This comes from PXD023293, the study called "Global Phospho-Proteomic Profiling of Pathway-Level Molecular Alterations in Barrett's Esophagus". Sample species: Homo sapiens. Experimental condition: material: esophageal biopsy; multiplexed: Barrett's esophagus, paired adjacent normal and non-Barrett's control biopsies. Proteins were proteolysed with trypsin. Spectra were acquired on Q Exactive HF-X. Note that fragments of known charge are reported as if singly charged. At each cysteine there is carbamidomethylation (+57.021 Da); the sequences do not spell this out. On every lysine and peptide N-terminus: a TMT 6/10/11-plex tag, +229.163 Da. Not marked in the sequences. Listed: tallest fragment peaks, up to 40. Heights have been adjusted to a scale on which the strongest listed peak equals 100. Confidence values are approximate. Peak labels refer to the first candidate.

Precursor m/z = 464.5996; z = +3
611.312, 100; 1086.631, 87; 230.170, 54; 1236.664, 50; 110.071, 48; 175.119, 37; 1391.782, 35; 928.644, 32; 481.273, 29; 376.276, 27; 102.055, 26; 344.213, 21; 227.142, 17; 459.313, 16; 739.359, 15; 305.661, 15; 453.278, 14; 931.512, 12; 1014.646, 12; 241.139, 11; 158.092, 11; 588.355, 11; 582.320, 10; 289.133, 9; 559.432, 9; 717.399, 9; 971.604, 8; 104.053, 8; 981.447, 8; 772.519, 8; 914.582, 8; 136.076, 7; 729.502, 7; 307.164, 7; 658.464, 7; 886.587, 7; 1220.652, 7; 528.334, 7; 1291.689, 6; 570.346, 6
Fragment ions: imm. M (104.053), y1-NH3 (158.092), y1 (175.119), intact tag (230.170), y2-NH3 (289.133), a1 (559.432), b2 (658.464), b3 (729.502), a5 (886.587), b5 (914.582), b6 (971.604), b7 (1086.631), parent (1391.782)
First choice: KAAGQGDMR
Confidence in the match: high, 99%
Mods: only the fixed ones
Molecular formula: C52[13C]8H104N16[15N]2O17S
Calculated mass: 1390.7757 Da
Precursor error: +0.9 ppm
Share of listed intensity explained: 35%
Cleavages seen: 6 of 8
From protein: High mobility group nucleosome-binding domain-containing protein 5 (HMGN5, P82970)
Protein positions: 5-13
Taxon: Homo sapiens
Order not fixed by the main ion series: K1-A2, G4-Q5